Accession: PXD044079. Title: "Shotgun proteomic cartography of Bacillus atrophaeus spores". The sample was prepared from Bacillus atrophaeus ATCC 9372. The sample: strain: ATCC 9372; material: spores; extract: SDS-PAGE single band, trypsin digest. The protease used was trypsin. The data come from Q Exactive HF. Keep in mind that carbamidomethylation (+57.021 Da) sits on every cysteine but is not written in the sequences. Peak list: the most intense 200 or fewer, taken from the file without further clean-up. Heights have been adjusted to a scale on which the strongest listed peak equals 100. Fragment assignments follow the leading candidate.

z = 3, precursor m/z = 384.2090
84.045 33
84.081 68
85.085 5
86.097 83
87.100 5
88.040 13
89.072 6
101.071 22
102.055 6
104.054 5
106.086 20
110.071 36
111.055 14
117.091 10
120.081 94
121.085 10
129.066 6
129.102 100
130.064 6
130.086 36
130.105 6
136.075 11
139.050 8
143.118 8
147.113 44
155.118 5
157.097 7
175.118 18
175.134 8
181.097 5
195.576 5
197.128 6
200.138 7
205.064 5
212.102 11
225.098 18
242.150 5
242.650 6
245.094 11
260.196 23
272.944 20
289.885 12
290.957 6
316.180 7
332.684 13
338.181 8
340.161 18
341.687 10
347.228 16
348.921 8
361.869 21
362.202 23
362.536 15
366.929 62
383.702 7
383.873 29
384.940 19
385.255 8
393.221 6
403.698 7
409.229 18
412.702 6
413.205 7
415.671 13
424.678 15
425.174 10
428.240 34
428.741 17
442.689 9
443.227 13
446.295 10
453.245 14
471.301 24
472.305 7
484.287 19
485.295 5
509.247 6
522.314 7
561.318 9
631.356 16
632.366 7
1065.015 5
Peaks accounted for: 129.102 -> y1-H2O; 120.081 -> imm. F; 86.097 -> imm. L/I; 84.081 -> imm. K-NH3; 147.113 -> y1; 130.086 -> y1-NH3; 84.045 -> imm. Q-NH3; 260.196 -> y2; 101.071 -> imm. Q; 88.040 -> imm. D; 443.227 -> b4; 121.085 -> imm. F isotope; 446.295 -> y4; 561.318 -> y5; 200.138 -> b2; 403.698 -> y7-NH3++; 130.105 -> y1-H2O isotope; 85.085 -> imm. K-NH3 isotope; 87.100 -> imm. L/I isotope
Peptide call: KAQDFDSVIK
Probability correct: 0.99
Other candidates: none
PTMs: none
Precursor error: +1.9 ppm
Bond coverage: 6 of 9
Protein: Aspartate ammonia-lyase (BATR1942_10070, A0ABM5LYH3)
Species: Bacillus atrophaeus